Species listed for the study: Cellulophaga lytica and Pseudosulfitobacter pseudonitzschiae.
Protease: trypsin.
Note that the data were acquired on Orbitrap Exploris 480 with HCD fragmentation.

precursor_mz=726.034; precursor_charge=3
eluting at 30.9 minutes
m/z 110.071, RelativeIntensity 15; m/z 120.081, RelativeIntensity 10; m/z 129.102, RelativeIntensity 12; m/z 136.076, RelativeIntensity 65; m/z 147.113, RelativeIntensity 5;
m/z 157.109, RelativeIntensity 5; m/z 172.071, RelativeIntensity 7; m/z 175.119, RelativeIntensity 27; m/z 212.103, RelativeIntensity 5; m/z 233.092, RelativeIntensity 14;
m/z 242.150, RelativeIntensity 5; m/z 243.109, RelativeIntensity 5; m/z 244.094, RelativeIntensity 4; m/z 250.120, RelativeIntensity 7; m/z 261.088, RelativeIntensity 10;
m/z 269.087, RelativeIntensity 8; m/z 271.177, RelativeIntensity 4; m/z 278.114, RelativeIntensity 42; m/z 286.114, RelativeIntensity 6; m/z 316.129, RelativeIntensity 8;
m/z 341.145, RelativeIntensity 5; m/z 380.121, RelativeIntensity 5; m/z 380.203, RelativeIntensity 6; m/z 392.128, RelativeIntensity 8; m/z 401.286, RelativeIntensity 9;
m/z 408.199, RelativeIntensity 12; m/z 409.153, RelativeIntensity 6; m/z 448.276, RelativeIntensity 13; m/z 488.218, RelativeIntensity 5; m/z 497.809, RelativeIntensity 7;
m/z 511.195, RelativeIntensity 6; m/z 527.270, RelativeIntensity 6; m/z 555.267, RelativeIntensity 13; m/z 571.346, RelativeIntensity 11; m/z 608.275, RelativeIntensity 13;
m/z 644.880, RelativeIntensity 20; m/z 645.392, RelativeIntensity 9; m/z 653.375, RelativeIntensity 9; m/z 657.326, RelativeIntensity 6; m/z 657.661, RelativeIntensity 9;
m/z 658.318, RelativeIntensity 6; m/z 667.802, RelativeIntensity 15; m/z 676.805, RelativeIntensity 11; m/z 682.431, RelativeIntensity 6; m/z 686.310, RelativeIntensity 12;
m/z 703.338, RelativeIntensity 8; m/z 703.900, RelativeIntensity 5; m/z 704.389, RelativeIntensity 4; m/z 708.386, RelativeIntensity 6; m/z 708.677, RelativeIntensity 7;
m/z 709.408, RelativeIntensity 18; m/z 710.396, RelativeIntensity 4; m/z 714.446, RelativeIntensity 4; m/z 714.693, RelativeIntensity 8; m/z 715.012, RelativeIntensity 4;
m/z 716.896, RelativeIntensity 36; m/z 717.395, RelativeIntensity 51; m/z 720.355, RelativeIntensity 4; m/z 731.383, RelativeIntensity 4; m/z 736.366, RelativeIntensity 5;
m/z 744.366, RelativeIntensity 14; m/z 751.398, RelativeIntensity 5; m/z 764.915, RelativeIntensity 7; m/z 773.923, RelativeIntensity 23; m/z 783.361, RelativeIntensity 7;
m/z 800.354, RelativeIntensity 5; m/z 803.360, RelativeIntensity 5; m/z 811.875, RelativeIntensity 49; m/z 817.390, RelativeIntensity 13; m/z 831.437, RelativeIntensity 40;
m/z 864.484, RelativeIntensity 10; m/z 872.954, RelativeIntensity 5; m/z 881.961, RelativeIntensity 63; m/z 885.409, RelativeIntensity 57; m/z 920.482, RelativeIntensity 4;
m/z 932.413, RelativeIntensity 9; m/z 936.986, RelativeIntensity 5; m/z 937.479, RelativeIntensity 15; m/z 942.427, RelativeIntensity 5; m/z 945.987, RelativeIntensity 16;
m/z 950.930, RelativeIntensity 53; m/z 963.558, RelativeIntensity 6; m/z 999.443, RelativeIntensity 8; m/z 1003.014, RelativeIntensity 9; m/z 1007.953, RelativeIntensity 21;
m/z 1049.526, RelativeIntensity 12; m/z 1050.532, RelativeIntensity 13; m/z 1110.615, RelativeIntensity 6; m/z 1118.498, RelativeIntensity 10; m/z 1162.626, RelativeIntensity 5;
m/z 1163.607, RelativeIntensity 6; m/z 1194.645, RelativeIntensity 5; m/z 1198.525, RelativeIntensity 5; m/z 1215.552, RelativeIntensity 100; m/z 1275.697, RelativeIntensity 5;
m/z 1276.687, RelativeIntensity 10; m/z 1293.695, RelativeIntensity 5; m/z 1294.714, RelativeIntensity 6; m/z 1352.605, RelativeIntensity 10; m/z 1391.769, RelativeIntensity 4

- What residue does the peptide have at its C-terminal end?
  Arginine [R].

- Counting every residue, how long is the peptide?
  19 residues in total.

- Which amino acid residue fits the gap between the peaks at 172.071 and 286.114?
  Observed 114.043, residue mass 114.043, matched to asparagine (N).

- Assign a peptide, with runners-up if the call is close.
  GNNQTDEEFFVGRPVLPTR
Confidence: firm, 99%

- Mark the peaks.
  * 120.081 = F immonium
* 157.109 = y1-H2O
* 172.071 = b2
* 175.119 = y1
* 269.087 = b3-NH3
* 286.114 = b3
* 448.276 = y8++
* 497.809 = y9++
* 571.346 = y10++
* 644.880 = y11++
* 682.431 = y6
* 709.408 = y12++
* 720.355 = parent-NH3+++
* 764.915 = y13-H2O++
* 773.923 = y13++
* 831.437 = y14++
* 872.954 = y15-H2O++
* 881.961 = y15++
* 936.986 = y16-H2O++
* 937.479 = y16-NH3++
* 945.987 = y16++
* 1003.014 = y17++

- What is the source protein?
  TonB-dependent receptor plug (Celly_0703, F0RBS1, Cellulophaga lytica), residues 837 to 855.